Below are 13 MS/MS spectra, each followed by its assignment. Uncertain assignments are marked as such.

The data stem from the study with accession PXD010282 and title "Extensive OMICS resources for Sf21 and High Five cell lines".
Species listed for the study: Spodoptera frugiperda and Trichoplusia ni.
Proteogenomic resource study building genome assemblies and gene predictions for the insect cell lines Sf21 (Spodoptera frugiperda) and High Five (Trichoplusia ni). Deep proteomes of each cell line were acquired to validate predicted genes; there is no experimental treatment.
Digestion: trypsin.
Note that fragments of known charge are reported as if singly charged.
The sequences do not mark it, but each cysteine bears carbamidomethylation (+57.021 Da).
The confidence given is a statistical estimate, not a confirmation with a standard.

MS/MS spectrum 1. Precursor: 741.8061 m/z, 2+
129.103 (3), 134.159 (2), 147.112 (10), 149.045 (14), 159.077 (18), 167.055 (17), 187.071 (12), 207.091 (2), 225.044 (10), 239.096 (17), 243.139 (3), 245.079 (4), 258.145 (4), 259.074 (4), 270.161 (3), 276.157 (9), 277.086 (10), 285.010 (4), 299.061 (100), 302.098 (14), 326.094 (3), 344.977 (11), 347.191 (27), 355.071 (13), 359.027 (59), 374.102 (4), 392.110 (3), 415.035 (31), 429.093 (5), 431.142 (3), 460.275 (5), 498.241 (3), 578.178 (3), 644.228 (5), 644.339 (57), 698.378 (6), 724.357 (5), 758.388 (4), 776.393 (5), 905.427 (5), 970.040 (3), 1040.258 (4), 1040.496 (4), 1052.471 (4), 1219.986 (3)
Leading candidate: DADEM(+15.99)ENW(+15.99)IAEK (likely)
Explained peaks:
y1-H2O	129.103
y1	147.112
a2	159.077
b2	187.071
y2-H2O	258.145
y2	276.157
b3	302.098
y3	347.191
internal DEM(+15.99)-H2O	374.102
internal DEM(+15.99)	392.110
b4	431.142
y4	460.275
b5	578.178
y5-H2O	644.339
y6-H2O	758.388
y6	776.393
y7	905.427
y8	1052.471

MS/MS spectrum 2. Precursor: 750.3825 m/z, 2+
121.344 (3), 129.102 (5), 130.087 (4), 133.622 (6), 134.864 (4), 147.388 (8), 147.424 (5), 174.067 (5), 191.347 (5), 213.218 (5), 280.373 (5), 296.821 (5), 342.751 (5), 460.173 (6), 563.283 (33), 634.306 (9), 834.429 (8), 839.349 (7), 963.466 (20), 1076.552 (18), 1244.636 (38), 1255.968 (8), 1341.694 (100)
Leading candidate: TGPPAIEVTSAEQ(+0.98)AK (likely)
Explained peaks:
y1-H2O	129.102
y1-NH3	130.087
y6	634.306
y8	834.429
y9	963.466
y10	1076.552
y12	1244.636
y13	1341.694

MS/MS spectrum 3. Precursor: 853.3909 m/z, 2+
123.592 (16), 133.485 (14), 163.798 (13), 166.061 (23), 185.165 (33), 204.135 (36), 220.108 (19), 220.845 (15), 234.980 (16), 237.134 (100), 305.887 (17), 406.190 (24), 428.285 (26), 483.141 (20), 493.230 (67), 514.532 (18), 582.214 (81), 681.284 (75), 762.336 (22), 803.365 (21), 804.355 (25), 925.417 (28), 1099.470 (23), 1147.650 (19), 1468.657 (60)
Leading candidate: VHDDDVVGFDISSN(+0.98)GK isolated at M+1 (likely)
Explained peaks:
y2	204.135
b2	237.134
y4	406.190
y5	493.230
b5	582.214
b6	681.284
b7-H2O	762.336
y15^2	803.365
y9	925.417
b10	1099.470
y14	1468.657

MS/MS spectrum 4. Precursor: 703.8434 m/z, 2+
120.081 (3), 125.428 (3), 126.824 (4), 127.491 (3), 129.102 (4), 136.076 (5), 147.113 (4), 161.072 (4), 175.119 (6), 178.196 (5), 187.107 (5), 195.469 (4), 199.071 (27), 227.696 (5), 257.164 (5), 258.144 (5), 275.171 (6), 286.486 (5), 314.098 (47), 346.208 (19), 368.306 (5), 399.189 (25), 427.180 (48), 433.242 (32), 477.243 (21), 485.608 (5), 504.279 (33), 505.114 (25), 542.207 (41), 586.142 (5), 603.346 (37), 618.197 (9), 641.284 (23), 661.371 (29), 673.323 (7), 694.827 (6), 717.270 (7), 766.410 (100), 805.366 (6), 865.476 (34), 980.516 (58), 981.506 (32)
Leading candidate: TN(-17.03)DIDVYVASAQK (likely)
Explained peaks:
y1-H2O	129.102
Imm-Y	136.076
y1	147.113
b2	199.071
y2-NH3	258.144
y2	275.171
b3	314.098
y3	346.208
a4	399.189
b4	427.180
y4	433.242
y5	504.279
b5	542.207
y6	603.346
b6	641.284
y7	766.410
y8	865.476
y9	980.516

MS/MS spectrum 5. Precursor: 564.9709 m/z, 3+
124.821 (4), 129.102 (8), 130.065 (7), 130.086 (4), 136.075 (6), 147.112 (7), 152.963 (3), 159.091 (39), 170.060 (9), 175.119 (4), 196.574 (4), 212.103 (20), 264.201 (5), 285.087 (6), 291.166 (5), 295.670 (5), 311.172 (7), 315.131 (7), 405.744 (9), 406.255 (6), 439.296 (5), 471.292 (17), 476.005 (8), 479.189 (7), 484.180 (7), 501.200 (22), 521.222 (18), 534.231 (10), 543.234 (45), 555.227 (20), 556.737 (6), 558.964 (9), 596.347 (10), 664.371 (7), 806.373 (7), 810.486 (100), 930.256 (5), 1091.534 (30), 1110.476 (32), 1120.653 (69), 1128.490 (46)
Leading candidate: WDQAAPNVPNKPNIK isolated at M+1 (likely)
Explained peaks:
y1-H2O	129.102
y1-NH3	130.086
y1	147.112
Imm-W	159.091
internal PN	212.103
internal PNV	311.172
internal DQA	315.131
y7^2	405.744
y4	471.292
b4-NH3	484.180
b4	501.200
b5-NH3	555.227
prec-NH3^3	558.964
y11^2	596.347
y7	810.486
y10	1120.653

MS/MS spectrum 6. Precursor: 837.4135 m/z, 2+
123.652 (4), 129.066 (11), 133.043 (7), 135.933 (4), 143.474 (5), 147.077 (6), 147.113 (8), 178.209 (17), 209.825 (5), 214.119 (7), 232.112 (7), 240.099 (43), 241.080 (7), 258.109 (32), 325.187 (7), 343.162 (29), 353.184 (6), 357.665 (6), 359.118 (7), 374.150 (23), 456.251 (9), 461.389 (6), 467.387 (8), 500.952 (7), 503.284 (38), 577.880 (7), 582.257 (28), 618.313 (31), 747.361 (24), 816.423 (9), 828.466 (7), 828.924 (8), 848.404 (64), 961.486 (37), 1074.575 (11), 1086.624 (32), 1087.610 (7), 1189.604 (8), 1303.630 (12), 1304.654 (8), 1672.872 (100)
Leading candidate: EQINDLITEN(+0.98)NELK (probable)
Explained peaks:
y1	147.113
b2-H2O	240.099
b2-NH3	241.080
b2	258.109
internal IND	343.162
b3-H2O	353.184
internal INDL	456.251
y4	503.284
b5-H2O	582.257
y5	618.313
y6	747.361
y7	848.404
y8	961.486
y9	1074.575
y10	1189.604
y11	1303.630

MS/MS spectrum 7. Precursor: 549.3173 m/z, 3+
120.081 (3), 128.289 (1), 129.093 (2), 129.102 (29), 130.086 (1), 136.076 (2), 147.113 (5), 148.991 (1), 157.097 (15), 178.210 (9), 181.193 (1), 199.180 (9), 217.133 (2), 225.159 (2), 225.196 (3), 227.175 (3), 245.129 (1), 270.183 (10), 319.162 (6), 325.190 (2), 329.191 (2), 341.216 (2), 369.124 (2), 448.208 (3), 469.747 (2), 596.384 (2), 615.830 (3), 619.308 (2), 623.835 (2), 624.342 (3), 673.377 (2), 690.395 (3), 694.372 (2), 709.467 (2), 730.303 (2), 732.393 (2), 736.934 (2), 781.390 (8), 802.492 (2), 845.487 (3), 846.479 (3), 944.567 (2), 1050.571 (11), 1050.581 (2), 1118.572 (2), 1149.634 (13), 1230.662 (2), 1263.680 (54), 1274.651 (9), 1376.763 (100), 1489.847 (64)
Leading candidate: (+43.01)-IILNVLRPHVEGDK (probable)
Explained peaks:
a1	129.102
y1-NH3	130.086
y1	147.113
b1	157.097
internal IL-CO	199.180
internal IL	227.175
b2	270.183
y3	319.162
internal ILN	341.216
y4	448.208
b5	596.384
y11-NH3^2	623.835
b6	709.467
y7	781.390
y9	1050.571
y10	1149.634
y11	1263.680
y12	1376.763
y13	1489.847

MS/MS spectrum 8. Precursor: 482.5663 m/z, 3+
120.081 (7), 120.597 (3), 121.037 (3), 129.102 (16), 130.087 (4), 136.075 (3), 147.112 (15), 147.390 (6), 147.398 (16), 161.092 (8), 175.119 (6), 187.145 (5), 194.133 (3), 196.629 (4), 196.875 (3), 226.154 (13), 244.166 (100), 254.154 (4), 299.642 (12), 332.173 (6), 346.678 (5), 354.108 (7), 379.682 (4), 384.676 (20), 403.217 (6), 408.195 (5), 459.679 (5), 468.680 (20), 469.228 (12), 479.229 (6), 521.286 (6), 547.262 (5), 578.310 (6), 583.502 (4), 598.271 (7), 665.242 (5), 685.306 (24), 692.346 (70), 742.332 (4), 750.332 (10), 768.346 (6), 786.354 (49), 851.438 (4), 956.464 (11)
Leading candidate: (+27.99)-FRHESTLGMDPK (probable)
Explained peaks:
Imm-F	120.081
y1-H2O	129.102
y1-NH3	130.087
y1	147.112
y2-H2O	226.154
y2	244.166
b4^2	299.642
b2	332.173
b6-H2O^2	384.676
b3	469.228
y5	547.262
b4	598.271
b5	685.306
b6-H2O	768.346
b6	786.354
b8	956.464

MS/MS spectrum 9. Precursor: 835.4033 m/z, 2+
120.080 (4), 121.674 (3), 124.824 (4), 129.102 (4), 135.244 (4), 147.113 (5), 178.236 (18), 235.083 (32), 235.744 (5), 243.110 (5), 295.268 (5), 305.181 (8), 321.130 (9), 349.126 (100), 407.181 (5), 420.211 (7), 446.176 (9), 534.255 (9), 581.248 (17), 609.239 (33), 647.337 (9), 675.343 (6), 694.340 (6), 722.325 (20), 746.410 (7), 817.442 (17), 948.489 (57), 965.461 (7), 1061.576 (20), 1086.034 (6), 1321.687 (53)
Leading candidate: HN(-17.03)NPYIMAVLNDGTK (likely) / HNN(-17.03)PYIMAVLNDGTK (unlikely)
Explained peaks (best match):
y1-H2O	129.102
y1	147.113
b2	235.083
y3	305.181
a3	321.130
b3	349.126
y4	420.211
b4	446.176
y5	534.255
a5	581.248
b5	609.239
y6	647.337
b6	722.325
y7	746.410
y8	817.442
y9	948.489
y10	1061.576
y12	1321.687

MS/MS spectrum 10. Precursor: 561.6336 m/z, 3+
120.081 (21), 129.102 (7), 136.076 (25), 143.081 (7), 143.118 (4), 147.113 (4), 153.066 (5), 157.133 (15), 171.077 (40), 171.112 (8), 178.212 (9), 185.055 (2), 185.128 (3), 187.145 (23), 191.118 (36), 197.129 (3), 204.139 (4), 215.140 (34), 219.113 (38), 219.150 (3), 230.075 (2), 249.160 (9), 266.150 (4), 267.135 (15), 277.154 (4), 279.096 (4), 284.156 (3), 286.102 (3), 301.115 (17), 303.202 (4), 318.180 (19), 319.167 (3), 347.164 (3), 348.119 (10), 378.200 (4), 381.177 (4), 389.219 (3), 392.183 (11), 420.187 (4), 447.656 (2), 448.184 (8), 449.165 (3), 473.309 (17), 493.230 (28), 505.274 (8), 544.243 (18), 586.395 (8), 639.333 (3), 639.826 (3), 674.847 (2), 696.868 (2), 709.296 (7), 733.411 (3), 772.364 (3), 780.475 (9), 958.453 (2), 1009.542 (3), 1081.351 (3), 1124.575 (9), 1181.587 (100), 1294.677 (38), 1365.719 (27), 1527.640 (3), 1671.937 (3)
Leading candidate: AFVAIGDNN(+0.98)GHIGLGVK (likely) / AFVAIGDN(+0.98)NGHIGLGVK (unlikely)
Explained peaks (best match):
Imm-F	120.081
y1-H2O	129.102
internal VA-CO	143.118
y1	147.113
internal AI-CO	157.133
internal VA	171.112
internal AI	185.128
a2	191.118
b2	219.113
y3	303.202
b3	318.180
b4	389.219
y5	473.309
y10^2	505.274
y6	586.395
y13-NH3^2	639.333
y14-NH3^2	674.847
y8	780.475
y10	1009.542
y11	1124.575
y12	1181.587
y13	1294.677
y14	1365.719

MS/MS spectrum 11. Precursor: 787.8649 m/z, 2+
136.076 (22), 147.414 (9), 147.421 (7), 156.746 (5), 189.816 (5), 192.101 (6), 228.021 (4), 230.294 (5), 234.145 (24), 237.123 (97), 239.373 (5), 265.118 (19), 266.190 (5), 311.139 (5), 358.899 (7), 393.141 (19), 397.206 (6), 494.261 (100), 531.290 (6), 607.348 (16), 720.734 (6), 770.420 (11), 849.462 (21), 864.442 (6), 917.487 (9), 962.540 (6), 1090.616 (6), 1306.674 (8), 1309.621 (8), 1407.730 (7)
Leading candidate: TYNDYFYLPYSK isolated at M+1 (confident)
Explained peaks:
Imm-Y	136.076
y2	234.145
a2	237.123
b2	265.118
internal YF	311.139
internal YND	393.141
y3	397.206
y4	494.261
y5	607.348
y6	770.420
y7	917.487
y10	1309.621

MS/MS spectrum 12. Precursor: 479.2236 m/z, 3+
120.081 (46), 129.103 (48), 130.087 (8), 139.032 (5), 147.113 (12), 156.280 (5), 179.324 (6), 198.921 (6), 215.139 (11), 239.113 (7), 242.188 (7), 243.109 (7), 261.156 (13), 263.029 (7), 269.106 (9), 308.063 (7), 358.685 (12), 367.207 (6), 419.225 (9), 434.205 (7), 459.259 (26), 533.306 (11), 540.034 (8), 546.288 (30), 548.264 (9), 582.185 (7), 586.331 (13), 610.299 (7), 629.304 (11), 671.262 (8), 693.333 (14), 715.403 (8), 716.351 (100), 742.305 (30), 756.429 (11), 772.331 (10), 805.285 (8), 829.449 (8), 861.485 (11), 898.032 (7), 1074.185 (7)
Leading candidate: THDTTDAFSPTNK isolated at M+1 (confident)
Explained peaks:
Imm-F	120.081
y1-H2O	129.103
y1-NH3	130.087
y1	147.113
b2	239.113
y2	261.156
y4	459.259
y5	546.288
b6	671.262
b7	742.305

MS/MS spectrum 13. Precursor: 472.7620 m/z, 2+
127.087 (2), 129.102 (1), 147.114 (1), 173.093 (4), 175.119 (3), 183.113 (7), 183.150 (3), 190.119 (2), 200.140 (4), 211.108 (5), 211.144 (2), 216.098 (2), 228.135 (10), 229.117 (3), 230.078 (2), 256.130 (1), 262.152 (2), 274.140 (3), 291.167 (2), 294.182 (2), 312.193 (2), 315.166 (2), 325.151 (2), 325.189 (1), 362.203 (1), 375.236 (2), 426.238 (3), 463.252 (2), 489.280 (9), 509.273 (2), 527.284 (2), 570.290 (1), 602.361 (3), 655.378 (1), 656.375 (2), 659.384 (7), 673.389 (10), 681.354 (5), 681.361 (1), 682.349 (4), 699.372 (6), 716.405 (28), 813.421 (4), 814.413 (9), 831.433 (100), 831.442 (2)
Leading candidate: IN(+0.98)GGLNLSR (confident)
Explained peaks:
y1	175.119
internal LN-CO	200.140
b2-H2O	211.108
internal LN	228.135
b2	229.117
internal N(+0.98)GG	230.078
y2	262.152
internal NLS	315.166
b4-H2O	325.151
y3	375.236
y4	489.280
b6	570.290
y5	602.361
y6	659.384
y7	716.405
y8-H2O	813.421
y8-NH3	814.413
y8	831.433